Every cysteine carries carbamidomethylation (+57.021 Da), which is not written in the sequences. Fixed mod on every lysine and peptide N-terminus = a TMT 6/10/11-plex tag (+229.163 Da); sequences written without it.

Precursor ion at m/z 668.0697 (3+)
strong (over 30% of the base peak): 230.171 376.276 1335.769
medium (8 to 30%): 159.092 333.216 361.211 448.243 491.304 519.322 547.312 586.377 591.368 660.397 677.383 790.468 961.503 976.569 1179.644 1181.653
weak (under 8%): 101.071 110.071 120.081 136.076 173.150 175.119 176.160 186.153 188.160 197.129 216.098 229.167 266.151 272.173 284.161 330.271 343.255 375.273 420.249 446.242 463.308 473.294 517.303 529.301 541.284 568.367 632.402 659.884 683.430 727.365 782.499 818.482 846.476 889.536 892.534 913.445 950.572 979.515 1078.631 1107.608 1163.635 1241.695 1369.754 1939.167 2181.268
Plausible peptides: {"AATIPVSQISTIAGSK": 0.99}
Modifications: only the fixed ones; Formula: C83[13C]8H158N20[15N]2O27; Precursor error: -0.2 ppm; Bond coverage: 8 of 15; Protein: mRNA export factor GLE1 (GLE1, Q53GS7); Protein positions: 425-440; Neutral mass: 2001.187 Da; Order not shown by the fragments: A1-T3, S7-I9, S10-I12, A13-G14
Peak labels:
- 230.171: whole tag
- 376.276: y(1)
- 660.397: y(11) 2+
- 586.377: b(4)
- 591.368: y(4)
- 683.430: b(5)
- 782.499: b(6)
- 473.294: b(3)
- 101.071: Imm-Q
- 463.308: y(2)
- 568.367: b(4)-H2O
- 892.534: y(7)

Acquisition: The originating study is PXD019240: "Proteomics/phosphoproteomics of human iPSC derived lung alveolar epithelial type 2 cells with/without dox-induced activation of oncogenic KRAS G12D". organism=Homo sapiens. Sample conditions: strain: iPSC line with NKX2-1 GFP and SFTPC tdTomato reporters; material: iPSC-derived alveolar epithelial type 2 cells; genotype: doxycycline-inducible KRAS G12D in AAVS1; extract: whole proteome; tmt mix: doxycycline vs vehicle. Enzymatic digestion was performed using trypsin. Spectrometer: Q Exactive HF-X. The software merged each recognised isotope cluster into one peak at charge 1.